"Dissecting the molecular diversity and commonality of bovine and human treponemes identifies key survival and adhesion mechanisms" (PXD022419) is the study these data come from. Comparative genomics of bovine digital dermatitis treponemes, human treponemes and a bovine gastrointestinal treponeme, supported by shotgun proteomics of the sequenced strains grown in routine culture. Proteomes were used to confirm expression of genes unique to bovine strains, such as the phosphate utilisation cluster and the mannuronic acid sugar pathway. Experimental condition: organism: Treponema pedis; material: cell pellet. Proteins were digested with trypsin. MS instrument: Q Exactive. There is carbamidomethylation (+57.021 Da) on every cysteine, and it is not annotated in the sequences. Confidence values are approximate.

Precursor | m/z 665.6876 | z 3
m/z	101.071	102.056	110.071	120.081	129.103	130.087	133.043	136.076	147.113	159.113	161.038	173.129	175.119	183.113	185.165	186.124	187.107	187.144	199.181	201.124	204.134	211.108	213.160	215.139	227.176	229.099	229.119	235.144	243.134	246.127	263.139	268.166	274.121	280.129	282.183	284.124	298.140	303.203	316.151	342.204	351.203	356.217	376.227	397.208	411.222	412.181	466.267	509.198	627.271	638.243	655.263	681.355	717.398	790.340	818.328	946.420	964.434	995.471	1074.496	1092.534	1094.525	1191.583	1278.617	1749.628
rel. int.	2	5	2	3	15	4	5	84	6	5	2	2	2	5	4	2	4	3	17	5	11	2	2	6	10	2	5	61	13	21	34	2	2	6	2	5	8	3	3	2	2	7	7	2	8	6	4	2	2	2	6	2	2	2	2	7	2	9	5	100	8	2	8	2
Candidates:
1. YVIIEVSVPGEQNEYKK (confidence 0.99)
Formula: C91H143N21O29
Calculated mass: 1994.0361 Da
Precursor mass error: +2.5 ppm
Matched intensity: 78%
Neutral mass: 1994.041 Da
Explained peaks:
101.07	imm Q
102.06	imm E
129.10	y1-H2O
130.09	y1-NH3
136.08	imm Y
147.11	y1
159.11	int(VS-CO)
185.17	int(VI-CO)
187.11	int(VS)
199.18	int(II-CO)
201.12	int(EV-CO)
211.11	int(EV-H2O)
213.16	int(VI)
215.14	int(IE-CO)
227.18	int(II)
229.12	int(EV)
235.14	a2
243.13	int(IE)
263.14	b2
284.12	int(PGE)
298.14	int(EVS-H2O)
316.15	int(EVS)
342.20	int(IEV)
356.22	int(IIE)
376.23	b3
412.18	int(PGEQ)
655.26	int(PGEQNE)
681.36	y5
995.47	y8
1092.53	y9
1191.58	y10
1278.62	y11